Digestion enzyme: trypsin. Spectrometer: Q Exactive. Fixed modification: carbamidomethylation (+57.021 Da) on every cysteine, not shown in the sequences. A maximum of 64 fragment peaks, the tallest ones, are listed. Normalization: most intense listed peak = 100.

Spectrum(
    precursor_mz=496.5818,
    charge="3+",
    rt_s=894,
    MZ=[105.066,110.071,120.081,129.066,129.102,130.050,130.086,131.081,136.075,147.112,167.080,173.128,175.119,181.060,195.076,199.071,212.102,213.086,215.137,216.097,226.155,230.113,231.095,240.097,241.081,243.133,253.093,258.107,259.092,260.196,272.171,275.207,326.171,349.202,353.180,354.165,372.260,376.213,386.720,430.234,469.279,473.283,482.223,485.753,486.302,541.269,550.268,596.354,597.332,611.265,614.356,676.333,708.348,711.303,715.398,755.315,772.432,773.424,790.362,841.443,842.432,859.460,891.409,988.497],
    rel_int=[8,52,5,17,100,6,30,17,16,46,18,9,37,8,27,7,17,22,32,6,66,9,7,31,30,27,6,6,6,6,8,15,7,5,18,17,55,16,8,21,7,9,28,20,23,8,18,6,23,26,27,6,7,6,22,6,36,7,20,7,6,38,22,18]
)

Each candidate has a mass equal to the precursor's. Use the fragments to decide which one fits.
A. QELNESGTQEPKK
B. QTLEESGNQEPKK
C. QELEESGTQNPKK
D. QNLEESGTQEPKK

QELEESGTQNPKK, option C. Per candidate, the matched b and y ions number 4 for A, 4 for B, 11 for C and 3 for D.

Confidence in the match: almost certain
Ion assignments:
129.10: y1-H2O
130.09: y1-NH3
147.11: y1
212.10: NP internal
215.14: EL-CO internal
226.16: PK internal
230.11: a2
231.10: EE-CO internal
240.10: b2-H2O
241.08: b2-NH3
243.13: EL internal
258.11: b2
259.09: EE internal
275.21: y2
349.20: y6-H2O++
353.18: b3-H2O
354.17: b3-NH3
372.26: y3
386.72: y7++
430.23: y8++
469.28: y4-NH3
482.22: b4-H2O
485.75: y9-H2O++
486.30: y4
550.27: y10-H2O++
597.33: y5-NH3
611.27: b5-H2O
614.36: y5
755.32: b7-H2O
772.43: y7
841.44: y8-H2O
842.43: y8-NH3
859.46: y8
988.50: y9